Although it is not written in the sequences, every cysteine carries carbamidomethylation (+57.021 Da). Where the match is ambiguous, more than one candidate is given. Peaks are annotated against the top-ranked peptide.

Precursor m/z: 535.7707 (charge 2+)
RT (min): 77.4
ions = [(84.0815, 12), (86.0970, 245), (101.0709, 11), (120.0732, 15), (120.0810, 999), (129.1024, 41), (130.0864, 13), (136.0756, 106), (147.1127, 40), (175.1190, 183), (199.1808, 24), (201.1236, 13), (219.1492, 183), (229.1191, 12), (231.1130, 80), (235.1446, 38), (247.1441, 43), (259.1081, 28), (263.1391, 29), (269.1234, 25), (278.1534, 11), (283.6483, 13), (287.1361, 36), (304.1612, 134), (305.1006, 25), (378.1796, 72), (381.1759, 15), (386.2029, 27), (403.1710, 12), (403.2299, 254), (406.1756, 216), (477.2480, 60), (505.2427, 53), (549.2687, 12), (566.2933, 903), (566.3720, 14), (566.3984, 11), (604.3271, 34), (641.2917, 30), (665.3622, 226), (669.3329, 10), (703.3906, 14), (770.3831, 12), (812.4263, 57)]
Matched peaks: 120.08 F immonium; 566.29 y4+; 403.23 y3+; 665.36 y5+; 406.18 b3+; 175.12 y1+; 219.15 FV-CO internal; 304.16 y2+; 136.08 Y immonium; 231.11 a2+; 378.18 a3+; 477.25 a4+; 812.43 y6+; 505.24 b4+; 247.14 FV internal; 235.14 VY-CO internal; 287.14 y2-NH3+; 263.14 VY internal; 259.11 b2+; 386.20 y3-NH3+; 201.12 VE-CO internal; 283.65 y4++; 229.12 VE internal; 549.27 y4-NH3+; 101.07 Q immonium
Likeliest peptide: (-17.03)-QFFVYVER
Confidence: 99%
Molecular formula: C53H71N11O13
Theoretical neutral mass: 1069.5233 Da
Error: +3.3 ppm
Matched intensity: 86%
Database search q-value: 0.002
Protein: Eukaryotic initiation factor 4A (PSYICH_LOCUS13145, A0A9P0GLY0)
Residues: 262-269
Precursor neutral mass: 1069.527 Da
Order taken from the database: Q1-F2

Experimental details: The sample comes from Psylliodes chrysocephalus. Sample details: material: whole body, adult females (pool of 4). Enzymatic digestion was performed using trypsin. The spectra come from Q Exactive, and fragmentation was by HCD.